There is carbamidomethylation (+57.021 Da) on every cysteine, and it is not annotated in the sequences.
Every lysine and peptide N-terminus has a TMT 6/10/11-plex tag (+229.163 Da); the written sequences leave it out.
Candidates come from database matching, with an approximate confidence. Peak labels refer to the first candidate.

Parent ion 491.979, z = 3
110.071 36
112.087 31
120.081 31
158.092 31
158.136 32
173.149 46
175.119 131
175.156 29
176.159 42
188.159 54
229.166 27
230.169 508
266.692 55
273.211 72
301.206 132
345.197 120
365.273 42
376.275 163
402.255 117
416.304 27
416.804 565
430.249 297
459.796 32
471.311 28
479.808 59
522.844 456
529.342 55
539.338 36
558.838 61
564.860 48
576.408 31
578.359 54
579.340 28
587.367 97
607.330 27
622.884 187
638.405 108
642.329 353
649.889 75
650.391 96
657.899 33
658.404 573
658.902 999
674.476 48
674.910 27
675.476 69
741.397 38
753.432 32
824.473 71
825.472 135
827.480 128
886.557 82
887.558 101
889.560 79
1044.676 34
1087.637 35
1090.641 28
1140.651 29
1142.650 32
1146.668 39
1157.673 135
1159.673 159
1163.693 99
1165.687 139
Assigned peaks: {"y1 +K": 376.275, "y3++ +VK": 416.804, "y5 +PD": 1044.676, "y5++": 522.844, "y6++ +E": 587.367, "b1 +A": 301.206, "b2 +E": 430.249, "b4 +PD": 642.329, "b5 +V": 741.397, "y6-H2O++": 578.359, "a1": 273.211, "a2": 402.255, "cleaved tag": 230.169}
Likeliest peptide: AEPDVKK (prob. 0.98)
Chemical formula: C58[13C]12H119N12[15N]3O18 | Theoretical neutral mass: 1472.9171 Da | Explained intensity: 38% | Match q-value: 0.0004 | Protein: NADH dehydrogenase [ubiquinone] 1 alpha subcomplex subunit 5 (Ndufa5, Q9CPP6) | Taxon: Mus musculus | Stretches of unproven order: P3-D4

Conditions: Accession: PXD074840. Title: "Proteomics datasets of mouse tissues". The sample comes from Mus musculus. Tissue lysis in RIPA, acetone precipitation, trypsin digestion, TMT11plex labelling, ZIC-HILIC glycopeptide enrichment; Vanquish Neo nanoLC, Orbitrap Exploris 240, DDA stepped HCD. Recorded for this sample: strain: C57BL/6N; sex: male and female mixed in TMT set. Proteins were cut into peptides with trypsin. These are HCD spectra acquired on Orbitrap Exploris 240.